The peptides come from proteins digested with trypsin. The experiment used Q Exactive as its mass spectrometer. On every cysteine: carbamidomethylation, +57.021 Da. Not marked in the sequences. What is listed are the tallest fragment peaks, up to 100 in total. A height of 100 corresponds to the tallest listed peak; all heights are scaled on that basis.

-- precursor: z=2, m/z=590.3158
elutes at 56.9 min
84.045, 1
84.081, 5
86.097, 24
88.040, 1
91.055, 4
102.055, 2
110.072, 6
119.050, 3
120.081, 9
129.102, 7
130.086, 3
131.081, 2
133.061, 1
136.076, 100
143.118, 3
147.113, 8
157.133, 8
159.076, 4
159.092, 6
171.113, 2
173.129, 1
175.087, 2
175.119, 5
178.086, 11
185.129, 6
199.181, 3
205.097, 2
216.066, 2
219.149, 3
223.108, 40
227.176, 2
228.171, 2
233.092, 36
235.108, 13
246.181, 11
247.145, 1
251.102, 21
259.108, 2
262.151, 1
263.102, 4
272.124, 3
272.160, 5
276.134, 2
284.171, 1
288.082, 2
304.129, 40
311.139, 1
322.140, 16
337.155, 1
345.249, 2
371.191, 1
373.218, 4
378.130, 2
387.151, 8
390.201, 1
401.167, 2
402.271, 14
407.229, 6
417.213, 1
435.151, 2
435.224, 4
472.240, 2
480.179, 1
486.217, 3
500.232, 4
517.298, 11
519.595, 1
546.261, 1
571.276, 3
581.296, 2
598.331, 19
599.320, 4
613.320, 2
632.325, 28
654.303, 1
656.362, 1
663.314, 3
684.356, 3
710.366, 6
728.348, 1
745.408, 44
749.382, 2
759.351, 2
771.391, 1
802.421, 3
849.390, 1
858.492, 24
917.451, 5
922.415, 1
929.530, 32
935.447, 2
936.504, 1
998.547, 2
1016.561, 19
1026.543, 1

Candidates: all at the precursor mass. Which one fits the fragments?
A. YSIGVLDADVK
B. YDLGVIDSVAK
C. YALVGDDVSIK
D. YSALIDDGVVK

D (YSALIDDGVVK). b and y ions that find a matching peak: 5 for A, 2 for B, 3 for C and 13 for D.

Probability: 0.99
What each peak is:
- 147.113: y1
- 246.181: y2
- 345.249: y3
- 402.271: y4
- 517.298: y5
- 632.325: y6
- 745.408: y7
- 858.492: y8
- 929.530: y9
- 1016.561: y10
- 251.102: b2
- 322.140: b3
- 435.224: b4
- 129.102: y1-H2O
- 130.086: y1-NH3
- 228.171: y2-H2O
- 998.547: y10-H2O
- 233.092: b2-H2O
- 304.129: b3-H2O
- 417.213: b4-H2O
- 223.108: a2
- 407.229: a4
- 131.081: SA-CO internal
- 157.133: AL-CO internal
- 159.076: SA internal
- 185.129: AL internal
- 199.181: LI-CO internal
- 227.176: LI internal
- 272.124: DGV internal
- 272.160: SAL internal
- 288.082: DDG internal
- 371.191: DGVV internal
- 387.151: DDGV internal
- 401.167: IDDG internal
- 84.081: K-NH3 immonium
- 86.097: L/I immonium
- 88.040: D immonium
- 136.076: Y immonium
Apparently also in the isolation window: KGESLEDYWDYTHK/3 at m/z 590.94, with y2 284.171, y5 663.314, b7 759.351, y6 849.390, b8 922.415